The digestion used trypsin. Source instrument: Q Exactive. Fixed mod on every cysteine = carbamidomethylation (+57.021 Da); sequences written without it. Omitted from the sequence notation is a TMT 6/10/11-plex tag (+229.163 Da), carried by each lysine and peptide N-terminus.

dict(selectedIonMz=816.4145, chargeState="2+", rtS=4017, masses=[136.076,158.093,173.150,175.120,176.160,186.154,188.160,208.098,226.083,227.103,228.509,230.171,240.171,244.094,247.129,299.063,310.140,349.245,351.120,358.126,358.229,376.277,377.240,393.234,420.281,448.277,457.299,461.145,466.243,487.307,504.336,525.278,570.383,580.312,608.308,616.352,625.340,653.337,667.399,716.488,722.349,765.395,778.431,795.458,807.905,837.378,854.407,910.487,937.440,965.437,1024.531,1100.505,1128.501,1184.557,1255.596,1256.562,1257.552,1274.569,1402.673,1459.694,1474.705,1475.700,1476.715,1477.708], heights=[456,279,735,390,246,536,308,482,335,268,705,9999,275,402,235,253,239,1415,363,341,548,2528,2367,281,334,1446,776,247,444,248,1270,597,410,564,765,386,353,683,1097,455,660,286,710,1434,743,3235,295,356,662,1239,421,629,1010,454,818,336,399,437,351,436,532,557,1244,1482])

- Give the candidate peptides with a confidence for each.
  FACNDQYQK
Posterior probability: 99%

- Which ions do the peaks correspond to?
  376.277 (y1), 504.336 (y2), 667.399 (y3), 795.458 (y4), 910.487 (y5), 1024.531 (y6), 1184.557 (y7), 1255.596 (y8), 377.240 (b1), 448.277 (b2), 608.308 (b3), 722.349 (b4), 837.378 (b5), 965.437 (b6), 1128.501 (b7), 1256.562 (b8), 487.307 (y2-NH3), 778.431 (y4-NH3), 349.245 (a1), 420.281 (a2), 580.312 (a3), 937.440 (a6), 1100.505 (a7), 807.905 (precursor-NH3++), 244.094 (int DQ), 461.145 (int ACND), 136.076 (immonium Y), 230.171 (intact tag)

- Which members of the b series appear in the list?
  b1, b2, b3, b4, b5, b6, b7 and b8.

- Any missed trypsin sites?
  None.

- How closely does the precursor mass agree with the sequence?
  The calculated m/z comes out at 816.4162, for an error of -2.1 ppm.

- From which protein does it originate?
  Mitochondrial 2-oxodicarboxylate carrier 2 (ODC2, Q99297), residues 97 to 105.